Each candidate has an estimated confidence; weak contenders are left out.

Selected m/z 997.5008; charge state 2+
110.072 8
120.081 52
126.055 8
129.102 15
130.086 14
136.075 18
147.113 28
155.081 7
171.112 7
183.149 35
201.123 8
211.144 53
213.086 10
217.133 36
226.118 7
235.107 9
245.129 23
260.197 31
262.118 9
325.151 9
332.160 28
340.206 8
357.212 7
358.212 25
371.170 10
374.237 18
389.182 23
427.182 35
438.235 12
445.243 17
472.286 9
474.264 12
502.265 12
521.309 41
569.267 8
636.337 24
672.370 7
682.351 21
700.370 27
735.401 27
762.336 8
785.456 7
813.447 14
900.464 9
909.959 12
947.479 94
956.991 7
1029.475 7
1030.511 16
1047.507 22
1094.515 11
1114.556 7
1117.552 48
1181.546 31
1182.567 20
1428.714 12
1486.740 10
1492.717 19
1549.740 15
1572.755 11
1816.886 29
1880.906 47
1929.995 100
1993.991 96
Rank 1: IPFSGPTISM(ox)PDVDFNLK
Estimated confidence: almost certain, 99%
Mods: oxidation on M10; Calculated monoisotopic mass: 1992.9867 Da; Explained intensity: 76%; Bonds covered: 15 of 17; From protein: AHNAK nucleoprotein (ahnak, F1QZ50); Organism: Danio rerio; Neutral mass: 1992.987 Da; Order taken from the database: P6-T7, P11-D12
Labelled peaks: 120.081 immonium F; 129.102 y1-H2O; 130.086 y1-NH3; 147.113 y1; 155.081 GP internal; 183.149 a2; 201.123 IS internal; 211.144 b2; 213.086 PD internal; 217.133 PF-CO internal; 235.107 FS internal; 245.129 PF internal; 260.197 y2; 262.118 FN internal; 332.160 PFS internal; 340.206 b3-H2O; 357.212 y3-NH3; 358.212 b3; 374.237 y3; 389.182 PFSG internal; 427.182 PDVD internal; 445.243 b4; 502.265 b5; 521.309 y4; 636.337 y5; 672.370 a7; 682.351 b7-H2O; 700.370 b7; 735.401 y6; 785.456 a8; 813.447 b8; 947.479 y8; 1030.511 y9-CH4SO; 1047.507 b10; 1094.515 y9; 1117.552 y10-CH4SO; 1181.546 y10; 1492.717 y13; 1549.740 y14; 1880.906 y17; 1993.991 p

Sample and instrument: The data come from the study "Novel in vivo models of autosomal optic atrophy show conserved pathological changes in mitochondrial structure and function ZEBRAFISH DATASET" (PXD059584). Organism of origin: Danio rerio. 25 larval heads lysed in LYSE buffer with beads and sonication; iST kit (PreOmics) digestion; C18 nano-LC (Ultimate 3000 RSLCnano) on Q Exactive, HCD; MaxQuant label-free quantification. Proteolysis: trypsin. MS/MS acquired on Q Exactive. Fragment m/z values are singly charged equivalents where a charge could be assigned, and as recorded otherwise.